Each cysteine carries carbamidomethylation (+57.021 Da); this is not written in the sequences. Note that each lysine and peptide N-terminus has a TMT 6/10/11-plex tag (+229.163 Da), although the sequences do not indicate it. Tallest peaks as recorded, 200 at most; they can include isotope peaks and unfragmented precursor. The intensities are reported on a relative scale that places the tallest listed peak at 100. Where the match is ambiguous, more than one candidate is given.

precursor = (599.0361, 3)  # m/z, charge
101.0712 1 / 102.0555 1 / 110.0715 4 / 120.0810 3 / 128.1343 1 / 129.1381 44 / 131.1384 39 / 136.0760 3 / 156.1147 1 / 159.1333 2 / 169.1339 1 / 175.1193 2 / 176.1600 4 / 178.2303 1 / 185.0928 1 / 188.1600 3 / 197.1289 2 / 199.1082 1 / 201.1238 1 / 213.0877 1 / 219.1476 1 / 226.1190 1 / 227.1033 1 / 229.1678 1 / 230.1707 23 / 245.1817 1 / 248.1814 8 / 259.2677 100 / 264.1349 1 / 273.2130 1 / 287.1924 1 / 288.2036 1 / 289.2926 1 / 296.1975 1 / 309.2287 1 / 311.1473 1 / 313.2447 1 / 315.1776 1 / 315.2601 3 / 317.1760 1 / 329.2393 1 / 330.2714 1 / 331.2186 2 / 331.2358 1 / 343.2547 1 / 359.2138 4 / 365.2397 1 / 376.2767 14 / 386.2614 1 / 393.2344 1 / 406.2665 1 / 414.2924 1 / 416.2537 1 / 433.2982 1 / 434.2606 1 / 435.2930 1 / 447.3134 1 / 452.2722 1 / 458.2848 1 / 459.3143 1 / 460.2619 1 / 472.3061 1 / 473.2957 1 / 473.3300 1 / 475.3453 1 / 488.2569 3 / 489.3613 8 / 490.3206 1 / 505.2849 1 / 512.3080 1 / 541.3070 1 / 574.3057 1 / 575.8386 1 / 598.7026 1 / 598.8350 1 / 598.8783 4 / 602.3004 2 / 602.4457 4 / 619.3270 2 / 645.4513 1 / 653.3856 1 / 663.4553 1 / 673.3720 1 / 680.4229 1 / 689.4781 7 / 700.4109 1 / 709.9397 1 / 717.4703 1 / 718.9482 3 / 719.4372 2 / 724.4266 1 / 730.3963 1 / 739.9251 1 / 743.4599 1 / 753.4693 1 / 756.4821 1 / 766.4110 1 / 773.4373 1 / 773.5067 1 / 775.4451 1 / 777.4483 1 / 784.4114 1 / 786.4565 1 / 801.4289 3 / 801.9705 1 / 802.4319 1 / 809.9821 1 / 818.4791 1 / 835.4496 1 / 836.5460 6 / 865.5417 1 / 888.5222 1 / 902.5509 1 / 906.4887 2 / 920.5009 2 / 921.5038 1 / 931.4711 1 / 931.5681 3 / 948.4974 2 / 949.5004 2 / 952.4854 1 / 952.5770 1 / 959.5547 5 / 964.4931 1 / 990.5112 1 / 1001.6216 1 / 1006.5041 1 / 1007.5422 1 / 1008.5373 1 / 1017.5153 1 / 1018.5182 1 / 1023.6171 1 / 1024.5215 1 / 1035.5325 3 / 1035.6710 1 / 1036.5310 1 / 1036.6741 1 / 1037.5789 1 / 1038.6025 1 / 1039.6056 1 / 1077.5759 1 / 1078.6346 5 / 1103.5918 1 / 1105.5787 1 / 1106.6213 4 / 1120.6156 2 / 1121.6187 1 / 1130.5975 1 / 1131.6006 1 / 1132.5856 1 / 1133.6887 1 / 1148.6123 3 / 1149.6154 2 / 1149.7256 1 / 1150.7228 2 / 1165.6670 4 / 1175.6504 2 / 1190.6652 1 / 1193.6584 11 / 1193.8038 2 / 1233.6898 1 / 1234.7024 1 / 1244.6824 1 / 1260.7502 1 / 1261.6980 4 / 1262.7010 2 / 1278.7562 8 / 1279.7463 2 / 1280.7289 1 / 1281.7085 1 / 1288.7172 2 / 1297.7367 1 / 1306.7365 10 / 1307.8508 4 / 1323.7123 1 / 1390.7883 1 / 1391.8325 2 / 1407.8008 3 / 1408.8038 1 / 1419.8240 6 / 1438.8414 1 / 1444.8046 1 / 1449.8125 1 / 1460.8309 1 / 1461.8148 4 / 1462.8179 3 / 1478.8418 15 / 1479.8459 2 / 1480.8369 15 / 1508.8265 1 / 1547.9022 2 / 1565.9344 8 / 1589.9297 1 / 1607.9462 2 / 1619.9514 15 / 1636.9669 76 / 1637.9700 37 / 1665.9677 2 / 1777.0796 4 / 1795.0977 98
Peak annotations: y1 = 376.2767 | y2 = 489.3613 | y2++ = 245.1817 | y3 = 602.4457 | y4 = 689.4781 | y5 = 836.5460 | y6 = 1193.8038 | y7 = 1307.8508 | y8++ = 718.9482 | b1 = 359.2138 | b2 = 488.2569 | b3 = 602.3004 | b4 = 959.5547 | b5 = 1106.6213 | b6 = 1193.6584 | b7 = 1306.7365 | b8 = 1419.8240 | y8-H2O++ = 709.9397 | b6-H2O = 1175.6504 | a1 = 331.2186 | a2 = 460.2619 | a3 = 574.3057 | a4 = 931.5681 | a5 = 1078.6346 | a6 = 1165.6670 | a7 = 1278.7562 | a8 = 1391.8325 | parent = 1795.0977 | E immonium = 102.0555 | F immonium = 120.0810 | whole tag = 230.1707 | reporter ion = 128.1343 | reporter ion = 129.1381 | reporter ion = 131.1384
Call: EENKFSLLK
Certainty: 99%
Calculated mass: 1794.0860 Da
Precursor mass error: +0.3 ppm
Matched intensity: 43%
Cleavages seen: 8 of 8
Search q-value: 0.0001
Protein: ATP-dependent RNA helicase DbpA (dbpA, P42305)
Protein's organism: Bacillus subtilis
Neutral mass: 1794.086 Da
Order not fixed by the main ion series: none

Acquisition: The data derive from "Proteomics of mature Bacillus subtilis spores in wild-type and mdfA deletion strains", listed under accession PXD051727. Sample organism: Bacillus subtilis PY79. Experimental condition: strain: PY79; material: mature spores; extract: high pH reversed-phase peptide fraction; fraction: 5. Protein cleavage by trypsin. The instrument in this experiment was Orbitrap Fusion.